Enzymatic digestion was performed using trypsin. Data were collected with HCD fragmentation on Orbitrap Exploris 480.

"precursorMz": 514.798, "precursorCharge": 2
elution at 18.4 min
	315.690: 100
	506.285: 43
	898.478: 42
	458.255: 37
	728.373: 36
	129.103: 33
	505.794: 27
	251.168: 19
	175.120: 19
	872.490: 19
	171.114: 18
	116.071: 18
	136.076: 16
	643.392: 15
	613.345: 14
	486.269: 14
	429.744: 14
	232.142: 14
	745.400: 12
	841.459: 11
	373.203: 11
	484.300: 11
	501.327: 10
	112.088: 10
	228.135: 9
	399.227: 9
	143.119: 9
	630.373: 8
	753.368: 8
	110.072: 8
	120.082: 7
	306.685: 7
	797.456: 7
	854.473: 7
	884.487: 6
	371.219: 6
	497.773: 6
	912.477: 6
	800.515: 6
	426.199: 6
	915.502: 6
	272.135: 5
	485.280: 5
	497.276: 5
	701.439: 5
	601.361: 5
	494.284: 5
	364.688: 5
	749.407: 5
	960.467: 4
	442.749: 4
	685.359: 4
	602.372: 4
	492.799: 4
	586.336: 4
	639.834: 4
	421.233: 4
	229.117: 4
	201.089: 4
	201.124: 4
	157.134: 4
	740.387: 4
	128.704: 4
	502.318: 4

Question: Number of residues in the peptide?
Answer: A total of 9 residues.

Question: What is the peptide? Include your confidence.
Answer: LGLDELRGR
Conf.: 0.99

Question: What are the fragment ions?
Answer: 112.088 immonium R-NH3; 143.119 a(2); 171.114 b(2); 175.120 y(1); 201.124 int LD-CO; 229.117 int LD; 232.142 y(2); 251.168 y(4)++; 306.685 y(5)-H2O++; 315.690 y(5)++; 364.688 y(6)-NH3++; 371.219 y(3)-NH3; 373.203 y(6)++; 399.227 b(4); 421.233 y(7)-NH3++; 429.744 y(7)++; 458.255 y(8)++; 484.300 y(4)-NH3; 501.327 y(4); 505.794 p-H2O++; 506.285 p-NH3++; 613.345 y(5)-NH3; 630.373 y(5); 728.373 y(6)-NH3; 745.400 y(6); 797.456 b(7); 841.459 y(7)-NH3; 854.473 b(8); 898.478 y(8)-NH3; 915.502 y(8)

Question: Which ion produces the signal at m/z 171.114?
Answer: m/z 171.114 is assigned as b(2), that is, the first 2 residues (LG), charge 1+.

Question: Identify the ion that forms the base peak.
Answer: m/z 315.690 = y(5)++; the last 5 residues (ELRGR), charge 2+.

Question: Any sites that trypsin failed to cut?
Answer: 1 missed: after R7.

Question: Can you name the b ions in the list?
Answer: b2, b4, b7 and b8.